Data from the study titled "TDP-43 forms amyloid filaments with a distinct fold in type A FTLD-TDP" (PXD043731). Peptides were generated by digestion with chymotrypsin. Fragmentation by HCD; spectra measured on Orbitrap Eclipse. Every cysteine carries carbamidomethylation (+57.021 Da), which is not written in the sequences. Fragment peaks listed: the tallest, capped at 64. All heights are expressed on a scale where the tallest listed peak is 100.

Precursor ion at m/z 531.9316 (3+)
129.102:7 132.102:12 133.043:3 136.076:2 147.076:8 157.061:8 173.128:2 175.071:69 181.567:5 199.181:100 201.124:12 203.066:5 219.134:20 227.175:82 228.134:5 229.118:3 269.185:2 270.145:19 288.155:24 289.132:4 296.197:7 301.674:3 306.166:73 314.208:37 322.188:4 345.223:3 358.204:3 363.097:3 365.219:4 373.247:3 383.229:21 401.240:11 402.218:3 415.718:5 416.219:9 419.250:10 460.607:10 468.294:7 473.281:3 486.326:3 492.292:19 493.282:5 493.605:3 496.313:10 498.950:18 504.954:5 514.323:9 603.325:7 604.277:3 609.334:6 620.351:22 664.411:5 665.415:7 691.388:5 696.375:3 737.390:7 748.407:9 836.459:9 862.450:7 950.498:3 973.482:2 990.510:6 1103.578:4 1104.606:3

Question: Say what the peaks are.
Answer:
m/z 322.188: y2
m/z 492.292: y4
m/z 620.351: y5
m/z 691.388: y6
m/z 748.407: y7
m/z 862.450: y8
m/z 990.510: y9
m/z 203.066: b2
m/z 363.097: b3
m/z 604.277: b5
m/z 603.325: y5-NH3
m/z 973.482: y9-NH3
m/z 175.071: a2
m/z 402.218: int. CKI
m/z 133.043: immonium C(cam)

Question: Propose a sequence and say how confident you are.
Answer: SDCKIQNGAQGIRF
Conf.: almost certain, 99%
Could also be: -